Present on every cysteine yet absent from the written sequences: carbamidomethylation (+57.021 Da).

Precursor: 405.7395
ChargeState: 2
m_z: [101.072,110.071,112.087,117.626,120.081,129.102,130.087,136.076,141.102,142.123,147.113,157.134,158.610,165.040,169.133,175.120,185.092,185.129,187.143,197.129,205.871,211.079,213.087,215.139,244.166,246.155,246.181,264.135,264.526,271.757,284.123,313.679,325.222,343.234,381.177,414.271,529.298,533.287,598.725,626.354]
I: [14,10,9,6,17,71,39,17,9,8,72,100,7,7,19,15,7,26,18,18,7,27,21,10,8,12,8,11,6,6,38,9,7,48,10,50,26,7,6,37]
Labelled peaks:
* 147.113 = y1 +K
* 246.181 = y2 +V
* 343.234 = y3 +P
* 414.271 = y4 +A
* 529.298 = y5 +D
* 626.354 = y6 +P
* 313.679 = y6^2+
* 185.129 = b2 +LA
* 129.102 = y1-18
* 130.087 = y1-17
* 325.222 = y3-18
* 157.134 = a2
* 169.133 = int PV-28
* 185.092 = int PD-28
* 197.129 = int PV
* 213.087 = int PD
* 284.123 = int APD
* 381.177 = int PDAP
Ranked matches:
#1 LAPDAPVK, near certain
Modified residues: none
Elemental formula: C37H63N9O11
Explained intensity: 72%
Bond coverage: 6 of 7
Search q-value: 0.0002
Observed mass: 809.464 Da
Order taken from the database: L1-A2

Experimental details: The sample under study is from Cupriavidus necator H16. Sample details: strain: Re2058/pCB113 (derived from H16); material: promoter pull-down eluate from crude protein extract; medium: mineral salts medium with canola oil and urea; treatment: promoter DNA pull-down. Enzyme: trypsin. MS instrument: Q Exactive HF. These are deconvoluted peaks, so an ion of higher charge, the precursor included, can appear at its 1+ m/z.